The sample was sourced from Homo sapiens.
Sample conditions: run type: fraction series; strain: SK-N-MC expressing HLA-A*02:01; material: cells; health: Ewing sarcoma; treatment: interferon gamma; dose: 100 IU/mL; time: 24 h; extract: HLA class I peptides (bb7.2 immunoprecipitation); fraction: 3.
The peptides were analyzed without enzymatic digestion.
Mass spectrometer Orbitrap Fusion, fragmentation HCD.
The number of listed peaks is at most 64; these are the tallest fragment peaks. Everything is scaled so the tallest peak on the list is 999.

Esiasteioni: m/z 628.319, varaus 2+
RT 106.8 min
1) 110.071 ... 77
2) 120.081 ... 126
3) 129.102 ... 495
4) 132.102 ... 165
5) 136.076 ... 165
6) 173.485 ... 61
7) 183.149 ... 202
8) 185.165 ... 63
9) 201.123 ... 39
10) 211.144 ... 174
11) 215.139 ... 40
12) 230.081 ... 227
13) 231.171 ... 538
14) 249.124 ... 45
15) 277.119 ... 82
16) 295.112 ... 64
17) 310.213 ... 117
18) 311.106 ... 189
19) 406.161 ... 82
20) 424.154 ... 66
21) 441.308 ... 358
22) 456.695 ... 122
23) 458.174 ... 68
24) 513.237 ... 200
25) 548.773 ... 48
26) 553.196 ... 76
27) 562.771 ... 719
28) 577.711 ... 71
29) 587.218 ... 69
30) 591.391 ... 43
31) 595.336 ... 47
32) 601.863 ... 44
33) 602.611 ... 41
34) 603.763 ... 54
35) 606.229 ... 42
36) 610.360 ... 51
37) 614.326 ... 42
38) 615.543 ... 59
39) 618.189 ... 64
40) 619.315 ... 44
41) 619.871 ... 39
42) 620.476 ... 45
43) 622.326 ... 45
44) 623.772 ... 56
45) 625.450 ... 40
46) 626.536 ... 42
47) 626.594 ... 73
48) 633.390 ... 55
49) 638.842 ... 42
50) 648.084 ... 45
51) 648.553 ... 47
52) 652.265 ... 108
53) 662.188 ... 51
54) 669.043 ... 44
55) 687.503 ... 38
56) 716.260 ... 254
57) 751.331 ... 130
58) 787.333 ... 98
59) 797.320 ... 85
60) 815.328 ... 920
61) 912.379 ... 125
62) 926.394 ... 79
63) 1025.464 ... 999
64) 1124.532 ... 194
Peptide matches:
#1 YM(+15.99)FEEVPIVI [99%]
Mods: oxidation on M2 | Formula: C60H90N10O17S | Explained intensity: 62% | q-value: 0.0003 | Protein match: Eukaryotic translation initiation factor 3 subunit H (EIF3H, O15372) | Taxon: Homo sapiens
Peak annotations: 120.081 imm. F, 132.102 y(1), 136.076 imm. Y, 183.149 int. PI-28, 211.144 int. PI, 231.171 y(2), 249.124 int. FE-28, 277.119 int. FE, 295.112 int. M(+15.99)F, 310.213 int. VPI, 311.106 b(2), 406.161 int. FEE, 424.154 int. M(+15.99)FE, 441.308 y(4), 458.174 b(3), 553.196 int. M(+15.99)FEE, 587.218 b(4), 619.315 p-18^2, 652.265 b(5)-64, 716.260 b(5), 751.331 b(6)-64, 787.333 a(6), 797.320 b(6)-18, 815.328 b(6), 912.379 b(7), 1025.464 b(8), 1124.532 b(9)